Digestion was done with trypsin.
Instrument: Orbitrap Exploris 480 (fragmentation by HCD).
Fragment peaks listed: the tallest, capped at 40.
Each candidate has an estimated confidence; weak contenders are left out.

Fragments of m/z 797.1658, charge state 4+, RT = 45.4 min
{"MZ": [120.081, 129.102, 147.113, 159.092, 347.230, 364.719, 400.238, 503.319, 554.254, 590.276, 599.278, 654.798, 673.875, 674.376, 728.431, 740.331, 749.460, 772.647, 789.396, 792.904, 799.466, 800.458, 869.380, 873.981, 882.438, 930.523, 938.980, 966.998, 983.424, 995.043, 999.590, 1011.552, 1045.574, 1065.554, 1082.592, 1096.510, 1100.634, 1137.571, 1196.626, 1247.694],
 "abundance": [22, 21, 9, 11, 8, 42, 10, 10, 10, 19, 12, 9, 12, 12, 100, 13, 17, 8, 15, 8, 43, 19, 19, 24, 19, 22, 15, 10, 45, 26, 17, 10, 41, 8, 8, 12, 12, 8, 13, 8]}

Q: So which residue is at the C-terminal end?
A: K, that is, lysine.

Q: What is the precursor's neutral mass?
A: Multiplying (m/z − 1.00728) by 4 gives a neutral mass of 3184.634 Da.

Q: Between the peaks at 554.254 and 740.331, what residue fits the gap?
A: The distance between the peaks is 186.077, which fits the residue mass of tryptophan (W), 186.079.

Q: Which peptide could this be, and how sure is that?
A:
1) VPNQDWENITELFSKHFTSIAPQGVTVK, probability 98%

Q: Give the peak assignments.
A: 120.081 immonium F, 129.102 y1-H2O, 147.113 y1, 159.092 immonium W, 347.230 y3, 364.719 y7²⁺, 400.238 y8²⁺, 503.319 y5, 554.254 b5, 728.431 y7, 740.331 b6, 792.904 precursor-NH3⁴⁺, 799.466 y8, 869.380 b7, 873.981 y16²⁺, 930.523 y17²⁺, 983.424 b8, 995.043 y18²⁺, 999.590 y10, 1045.574 y19²⁺, 1096.510 b9, 1100.634 y11, 1247.694 y12

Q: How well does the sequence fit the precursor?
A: Compared with the calculated m/z (797.1621), the error amounts to +4.6 ppm.